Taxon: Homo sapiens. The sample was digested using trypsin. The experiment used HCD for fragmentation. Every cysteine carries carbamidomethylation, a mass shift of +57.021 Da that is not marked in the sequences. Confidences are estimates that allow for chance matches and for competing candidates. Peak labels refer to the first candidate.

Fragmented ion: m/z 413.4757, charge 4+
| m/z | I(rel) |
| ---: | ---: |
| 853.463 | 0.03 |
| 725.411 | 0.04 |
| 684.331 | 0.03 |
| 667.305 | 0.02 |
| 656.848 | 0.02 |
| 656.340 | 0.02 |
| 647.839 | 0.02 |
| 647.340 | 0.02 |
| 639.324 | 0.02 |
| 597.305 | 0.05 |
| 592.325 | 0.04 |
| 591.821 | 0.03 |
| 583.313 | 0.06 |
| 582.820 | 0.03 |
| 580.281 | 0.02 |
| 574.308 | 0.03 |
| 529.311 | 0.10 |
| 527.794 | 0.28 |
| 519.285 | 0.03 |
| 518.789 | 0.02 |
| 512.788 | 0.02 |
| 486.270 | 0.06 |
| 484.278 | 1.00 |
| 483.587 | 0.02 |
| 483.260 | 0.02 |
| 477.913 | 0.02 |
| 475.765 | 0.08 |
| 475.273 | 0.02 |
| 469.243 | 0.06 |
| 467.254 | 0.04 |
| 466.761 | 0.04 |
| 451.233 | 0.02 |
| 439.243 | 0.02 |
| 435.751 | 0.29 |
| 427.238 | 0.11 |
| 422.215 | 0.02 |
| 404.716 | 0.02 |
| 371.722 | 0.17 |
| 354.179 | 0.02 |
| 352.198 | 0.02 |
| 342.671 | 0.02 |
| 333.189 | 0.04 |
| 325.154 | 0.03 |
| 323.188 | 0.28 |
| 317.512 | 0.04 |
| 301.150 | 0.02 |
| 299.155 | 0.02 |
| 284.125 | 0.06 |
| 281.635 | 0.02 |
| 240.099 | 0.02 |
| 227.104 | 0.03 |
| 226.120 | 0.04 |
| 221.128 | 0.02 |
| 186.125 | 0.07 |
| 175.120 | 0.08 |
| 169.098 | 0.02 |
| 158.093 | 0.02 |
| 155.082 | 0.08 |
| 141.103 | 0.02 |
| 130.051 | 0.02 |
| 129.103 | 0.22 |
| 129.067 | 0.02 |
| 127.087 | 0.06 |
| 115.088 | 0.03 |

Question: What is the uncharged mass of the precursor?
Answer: Take the m/z, subtract 1.00728, multiply what remains by 4, and you get 1649.874 Da.

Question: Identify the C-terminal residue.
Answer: R, arginine.

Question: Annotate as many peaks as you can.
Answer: 127.087: int. GP-28, 155.082: int. GP, 158.093: y1-17, 169.098: b2-17, 175.120: y1, 186.125: b2, 226.120: b3-17, 227.104: int. PE, 284.125: int. GPE, 299.155: b6^2+, 323.188: y9^3+, 333.189: y3, 342.671: b7^2+, 352.198: y10^3+, 371.722: y7^2+, 427.238: y8-17^2+, 435.751: y8^2+, 439.243: int. PQGR, 451.233: b5-18, 469.243: b5, 475.273: y9-18^2+, 475.765: y9-17^2+, 484.278: y9^2+, 518.789: y10-18^2+, 519.285: y10-17^2+, 527.794: y10^2+, 529.311: y5, 580.281: b6-17, 582.820: y11-18^2+, 583.313: y11-17^2+, 591.821: y11^2+, 592.325: y11^2+ M+1, 597.305: b6, 647.340: y12-18^2+, 647.839: y12-18^2+ M+1, 656.340: y12^2+, 667.305: b7-17, 684.331: b7, 725.411: y7-17, 853.463: y8-17

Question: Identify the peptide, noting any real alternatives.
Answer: {"GKGPEQSPQGRPVGTR": "confident"}

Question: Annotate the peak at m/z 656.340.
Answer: m/z 656.340: y12^2+, the last 12 residues (EQSPQGRPVGTR), charge 2+.

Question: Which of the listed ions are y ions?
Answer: y1, y3, y5, y7, y8, y9, y10, y11 and y12.

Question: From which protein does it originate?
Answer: Fibronectin type III domain-containing protein 4 (FNDC4, Q9H6D8), residues 207 to 222.